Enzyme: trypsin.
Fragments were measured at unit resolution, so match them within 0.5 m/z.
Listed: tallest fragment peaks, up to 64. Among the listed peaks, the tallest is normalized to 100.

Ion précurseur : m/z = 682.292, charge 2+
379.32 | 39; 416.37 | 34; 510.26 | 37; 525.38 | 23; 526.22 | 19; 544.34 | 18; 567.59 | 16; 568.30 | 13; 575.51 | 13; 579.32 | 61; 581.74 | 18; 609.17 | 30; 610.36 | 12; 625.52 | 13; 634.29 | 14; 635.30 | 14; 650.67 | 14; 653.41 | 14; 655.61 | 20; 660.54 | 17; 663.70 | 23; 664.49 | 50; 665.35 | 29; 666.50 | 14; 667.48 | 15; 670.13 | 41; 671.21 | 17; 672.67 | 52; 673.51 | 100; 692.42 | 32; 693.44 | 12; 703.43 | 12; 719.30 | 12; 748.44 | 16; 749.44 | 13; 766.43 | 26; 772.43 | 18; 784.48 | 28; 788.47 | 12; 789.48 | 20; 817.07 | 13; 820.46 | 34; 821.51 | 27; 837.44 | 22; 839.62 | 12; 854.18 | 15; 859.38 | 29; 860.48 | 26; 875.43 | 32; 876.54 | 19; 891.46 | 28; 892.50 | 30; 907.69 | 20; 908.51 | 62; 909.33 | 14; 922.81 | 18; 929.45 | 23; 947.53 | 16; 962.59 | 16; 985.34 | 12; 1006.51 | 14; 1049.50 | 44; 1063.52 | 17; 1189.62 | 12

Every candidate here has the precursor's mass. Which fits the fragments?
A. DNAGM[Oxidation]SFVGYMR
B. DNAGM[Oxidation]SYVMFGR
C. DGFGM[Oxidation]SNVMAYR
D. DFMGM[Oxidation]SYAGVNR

Answer: B

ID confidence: 0.95
Identified fragments:
379.32  y3
510.26  y4
609.17  y5
610.36  y5+i
673.51  prec-18^2
772.43  y6
854.18  b8
859.38  y7
985.34  b9
1006.51  y8
1063.52  y9
1189.62  b11